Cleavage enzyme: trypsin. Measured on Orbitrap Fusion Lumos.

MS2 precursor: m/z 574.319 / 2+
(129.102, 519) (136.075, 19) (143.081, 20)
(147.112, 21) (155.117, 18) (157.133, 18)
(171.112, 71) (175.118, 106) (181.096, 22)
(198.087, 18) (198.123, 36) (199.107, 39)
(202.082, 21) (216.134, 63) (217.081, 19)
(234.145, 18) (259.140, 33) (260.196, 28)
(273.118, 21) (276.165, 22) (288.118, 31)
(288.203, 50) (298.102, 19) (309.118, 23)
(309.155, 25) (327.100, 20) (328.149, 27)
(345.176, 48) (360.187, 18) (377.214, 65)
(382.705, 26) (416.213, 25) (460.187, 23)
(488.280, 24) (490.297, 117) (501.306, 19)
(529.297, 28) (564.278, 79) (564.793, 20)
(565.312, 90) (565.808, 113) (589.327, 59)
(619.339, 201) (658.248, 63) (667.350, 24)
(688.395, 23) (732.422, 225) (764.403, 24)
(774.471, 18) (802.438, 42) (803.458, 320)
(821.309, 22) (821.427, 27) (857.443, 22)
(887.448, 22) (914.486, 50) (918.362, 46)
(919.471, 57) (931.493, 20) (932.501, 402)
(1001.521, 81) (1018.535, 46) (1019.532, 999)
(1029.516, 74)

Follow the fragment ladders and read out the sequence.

The precursor ion at m/z 574.319 carries charge 2+, so its neutral mass is 1146.623 Da.

Reading from the C-terminal end, the y series starts at water plus a proton (19.018):
y1 175.118: +156.100 = R
y2 276.165: +101.047 = T
y3 377.214: +101.049 = T
y4 490.297: +113.083 = L/I
y5 619.339: +129.042 = E
y6 732.422: +113.083 = L/I
y7 803.458: +71.036 = A
y8 932.501: +129.043 = E
y9 1019.532: +87.031 = S
The last y ion falls 128.10 short of MH+, which corresponds to K

From the N-terminus, the b series, with one proton (1.007) as its origin:
b2 216.134: +215.127 = a gap that fits K + S (order open)
b3 345.176: +129.042 = E
b4 416.213: +71.037 = A
b5 529.297: +113.084 = L/I

The match is KSEALELTTR (calculated mass 1146.624 Da). Caveat: nothing in these steps tells L from I.

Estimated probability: 99%
Peak annotations:
ion	m/z
y(1)	175.12
b(2)-H2O	198.12
b(2)-NH3	199.11
b(2)	216.13
internal SE	217.08
y(2)-NH3	259.14
y(2)	276.17
internal SEA	288.12
b(3)-NH3	328.15
b(3)	345.18
y(3)-NH3	360.19
y(3)	377.21
b(4)	416.21
y(4)	490.30
b(5)	529.30
precursor-H2O^2+	565.31
precursor-NH3^2+	565.81
y(5)	619.34
y(6)	732.42
y(7)	803.46
y(8)-H2O	914.49
y(8)	932.50
y(9)-H2O	1001.52
y(9)	1019.53
Likely co-fragmented peptide: QSQNVTAEIR (2+, m/z 573.30): y(2) 288.20, y(4) 488.28, y(5) 589.33, y(6) 688.40, y(7) 802.44